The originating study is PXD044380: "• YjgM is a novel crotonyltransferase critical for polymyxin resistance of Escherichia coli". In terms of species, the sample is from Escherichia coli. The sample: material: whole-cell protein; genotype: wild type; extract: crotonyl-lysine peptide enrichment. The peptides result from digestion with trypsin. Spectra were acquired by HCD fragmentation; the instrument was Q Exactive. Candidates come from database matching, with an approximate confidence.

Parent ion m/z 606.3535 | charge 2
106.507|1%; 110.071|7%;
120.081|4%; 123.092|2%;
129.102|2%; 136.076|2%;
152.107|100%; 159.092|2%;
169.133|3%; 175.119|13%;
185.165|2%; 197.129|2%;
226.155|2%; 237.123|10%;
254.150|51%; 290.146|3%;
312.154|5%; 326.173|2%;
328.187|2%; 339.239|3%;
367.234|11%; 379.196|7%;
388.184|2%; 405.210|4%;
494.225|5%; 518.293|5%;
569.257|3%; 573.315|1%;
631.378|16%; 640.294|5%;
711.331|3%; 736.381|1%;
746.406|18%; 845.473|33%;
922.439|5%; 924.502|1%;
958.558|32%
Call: GK(cr)IVDLLTER (99%)
PTMs: crotonylation on K2; Elemental formula: C54H94N14O17; Theoretical neutral mass: 1210.6921 Da; Mass error: +0.3 ppm; Matched intensity: 55%; Cleavages seen: 7 of 9; From protein: Adenylosuccinate synthetase (purA, P0A7D6); Location: 18-27; Species: Escherichia coli; Measured neutral mass: 1210.692 Da; Order not shown by the fragments: G1-K2, T8-E9
Peaks accounted for: 175.12 is y1 | 226.16 is a2 | 237.12 is b2-NH3 | 254.15 is b2 | 328.19 is int(IVD) | 339.24 is a3 | 367.23 is b3 | 388.18 is y3-NH3 | 405.21 is y3 | 518.29 is y4 | 631.38 is y5 | 746.41 is y6 | 845.47 is y7 | 958.56 is y8